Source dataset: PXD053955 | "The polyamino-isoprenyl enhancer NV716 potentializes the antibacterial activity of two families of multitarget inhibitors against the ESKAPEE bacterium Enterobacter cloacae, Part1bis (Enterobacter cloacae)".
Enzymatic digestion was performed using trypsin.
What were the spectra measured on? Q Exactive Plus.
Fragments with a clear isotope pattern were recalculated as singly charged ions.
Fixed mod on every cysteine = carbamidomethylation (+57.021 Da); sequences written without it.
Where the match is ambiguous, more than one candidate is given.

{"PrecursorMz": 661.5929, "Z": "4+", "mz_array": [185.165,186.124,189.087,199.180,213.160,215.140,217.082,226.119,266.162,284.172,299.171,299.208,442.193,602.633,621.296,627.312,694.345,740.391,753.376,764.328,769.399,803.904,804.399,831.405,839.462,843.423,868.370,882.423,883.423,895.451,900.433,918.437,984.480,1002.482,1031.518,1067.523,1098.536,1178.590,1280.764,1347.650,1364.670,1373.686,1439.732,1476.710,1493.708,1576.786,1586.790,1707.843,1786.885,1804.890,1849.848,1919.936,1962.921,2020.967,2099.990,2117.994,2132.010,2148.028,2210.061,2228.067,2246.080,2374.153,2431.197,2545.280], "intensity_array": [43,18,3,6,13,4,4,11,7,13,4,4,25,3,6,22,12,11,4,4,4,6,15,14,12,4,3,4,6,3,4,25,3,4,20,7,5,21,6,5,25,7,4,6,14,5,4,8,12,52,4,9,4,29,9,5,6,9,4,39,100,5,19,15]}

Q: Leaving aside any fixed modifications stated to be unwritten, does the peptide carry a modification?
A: No modifications to list.

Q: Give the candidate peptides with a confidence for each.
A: VLGKPQTDPTLEWFLSHCHIHK
Est. probability: 99%

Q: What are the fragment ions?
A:
185.165 → a2+
186.124 → internal-GK
189.087 → internal-TD-CO
213.160 → b2+
215.140 → internal-TL
217.082 → internal-TD
226.119 → internal-PQ
266.162 → y2-H2O+
284.172 → y2+
299.208 → internal-LGK
442.193 → internal-PQTD
627.312 → internal-PTLEW
694.345 → y5+
803.904 → y12++
831.405 → y6+
839.462 → b8+
900.433 → y7-H2O+
918.437 → y7+
1002.482 → y16-NH3++
1031.518 → y8+
1178.590 → y9+
1347.650 → y10-NH3+
1364.670 → y10+
1493.708 → y11+
1707.843 → y13+
1786.885 → y14-H2O+
1804.890 → y14+
1919.936 → y15+
2020.967 → y16+
2132.010 → y17-NH3+
2228.067 → y18-H2O+
2246.080 → y18+
2431.197 → y20+

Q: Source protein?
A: Catabolite activator protein (crp, A0A094XFJ0), residues 2 to 23.